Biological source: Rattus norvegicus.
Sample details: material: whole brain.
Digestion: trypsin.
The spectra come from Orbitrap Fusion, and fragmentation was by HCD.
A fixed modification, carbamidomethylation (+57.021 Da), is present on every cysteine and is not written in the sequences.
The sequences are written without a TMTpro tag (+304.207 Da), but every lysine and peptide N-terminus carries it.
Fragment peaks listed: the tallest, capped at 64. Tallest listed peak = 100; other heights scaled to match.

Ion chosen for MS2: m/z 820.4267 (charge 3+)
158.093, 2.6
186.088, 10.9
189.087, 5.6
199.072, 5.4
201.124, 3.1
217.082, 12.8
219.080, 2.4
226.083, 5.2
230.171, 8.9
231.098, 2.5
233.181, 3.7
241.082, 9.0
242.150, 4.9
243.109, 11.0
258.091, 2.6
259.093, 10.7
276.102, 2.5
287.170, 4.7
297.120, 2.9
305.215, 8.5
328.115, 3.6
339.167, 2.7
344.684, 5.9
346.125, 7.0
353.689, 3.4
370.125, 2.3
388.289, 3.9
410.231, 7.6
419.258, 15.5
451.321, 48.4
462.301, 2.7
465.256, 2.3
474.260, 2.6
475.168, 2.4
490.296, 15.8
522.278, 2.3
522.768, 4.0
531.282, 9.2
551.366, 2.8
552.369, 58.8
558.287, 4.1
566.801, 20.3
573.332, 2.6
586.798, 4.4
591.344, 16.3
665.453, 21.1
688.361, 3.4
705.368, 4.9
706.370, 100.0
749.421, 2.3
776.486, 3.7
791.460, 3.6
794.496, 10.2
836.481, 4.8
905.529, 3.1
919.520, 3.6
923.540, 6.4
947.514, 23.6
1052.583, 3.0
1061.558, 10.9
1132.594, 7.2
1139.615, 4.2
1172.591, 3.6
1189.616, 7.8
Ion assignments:
451.32: y1 +K
552.37: y2 +T
665.45: y3 +L
794.50: y4 +E
923.54: y5 +E
1052.58: y6 +E
1139.62: y7 +S
419.26: b1 +N
490.30: b2 +A
591.34: b3 +T
706.37: b4 +D
947.51: b6 +LQ
1061.56: b7 +N
1132.59: b8 +A
1189.62: b9 +G
776.49: y4-H2O
905.53: y5-H2O
573.33: b3-H2O
688.36: b4-H2O
1172.59: b9-NH3
462.30: a2
919.52: a6
158.09: int(NA-CO)
186.09: int(NA)
189.09: int(TD-CO)
199.07: int(TD-H2O)
217.08: int(TD)
219.08: int(MS)
231.10: int(EE-CO)
241.08: int(EE-H2O)
242.15: int(LQ)
243.11: int(QN)
258.09: int(GMS-H2O)
259.09: int(EE)
276.10: int(GMS)
328.12: int(SEE-H2O)
346.13: int(SEE)
475.17: int(SEEE)
305.22: cleaved tag
Peptide: NATDLQNAGMSEEELTK (almost certain, 99%)
Formula: C90[13C]14H173N23[15N]4O38S
Error: +3.1 ppm
Explained intensity: 80%
Cleavages seen: 15 of 16
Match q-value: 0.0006